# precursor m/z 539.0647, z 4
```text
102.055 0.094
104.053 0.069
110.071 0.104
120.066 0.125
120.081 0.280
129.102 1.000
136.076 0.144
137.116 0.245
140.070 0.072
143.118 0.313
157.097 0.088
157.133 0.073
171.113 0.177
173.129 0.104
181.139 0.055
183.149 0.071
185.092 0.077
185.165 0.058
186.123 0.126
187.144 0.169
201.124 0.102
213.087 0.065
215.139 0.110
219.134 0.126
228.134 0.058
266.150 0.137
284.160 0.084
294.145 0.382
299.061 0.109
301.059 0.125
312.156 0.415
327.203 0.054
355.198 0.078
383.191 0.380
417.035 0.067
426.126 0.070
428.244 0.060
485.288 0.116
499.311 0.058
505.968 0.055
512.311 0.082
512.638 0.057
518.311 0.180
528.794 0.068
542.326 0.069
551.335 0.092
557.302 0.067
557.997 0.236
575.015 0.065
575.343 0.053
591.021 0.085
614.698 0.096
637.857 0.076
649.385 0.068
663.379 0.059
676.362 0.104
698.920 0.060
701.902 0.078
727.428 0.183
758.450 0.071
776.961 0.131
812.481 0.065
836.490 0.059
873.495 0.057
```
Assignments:
ion	m/z
y1	120.066
y2	219.134
y8	676.362
y13(2+)	637.857
y14(2+)	701.902
y15(2+)	758.450
y15(3+)	505.968
y17(2+)	836.490
y17(3+)	557.997
y18(3+)	591.021
y19(3+)	614.698
b2	213.087
b3	312.156
b4	383.191
y1-H2O	102.055
y2-H2O	201.124
b3-H2O	294.145
a2	185.092
a3	284.160
a4	355.198
internal AVG	228.134
internal VAVG	327.203
Assignment: [-17.0265]-QTVAVGVIKNVEKKSGGAGKVT (prob. 90%)
Mods: cyclisation to pyroglutamate on the N-terminus
Chemical formula: C94H165N27O30
Calculated monoisotopic mass: 2152.2216 Da
Precursor error: +3.8 ppm
Matched intensity: 35%
Bond coverage: 10 of 21
Protein: Elongation factor 1-alpha 2 (EEF1A2, Q05639)
Taxon: Homo sapiens
Observed mass: 2152.230 Da
Order not shown by the fragments: Q1-T2, G6-V7, N10-K14, S15-K20

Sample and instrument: The material is from Homo sapiens. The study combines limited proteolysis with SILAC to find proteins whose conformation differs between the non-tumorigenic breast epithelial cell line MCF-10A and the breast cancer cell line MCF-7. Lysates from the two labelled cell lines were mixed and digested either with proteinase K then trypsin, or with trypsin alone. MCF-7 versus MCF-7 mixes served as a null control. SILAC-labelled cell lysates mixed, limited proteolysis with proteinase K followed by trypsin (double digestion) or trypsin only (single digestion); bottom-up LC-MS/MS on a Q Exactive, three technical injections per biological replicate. Recorded for this sample: strain: MCF-7; material: cell lysate; method: SILAC, Q Exactive; silac pair: MCF-7 vs MCF-7 control. Fragmentation was carried out by HCD.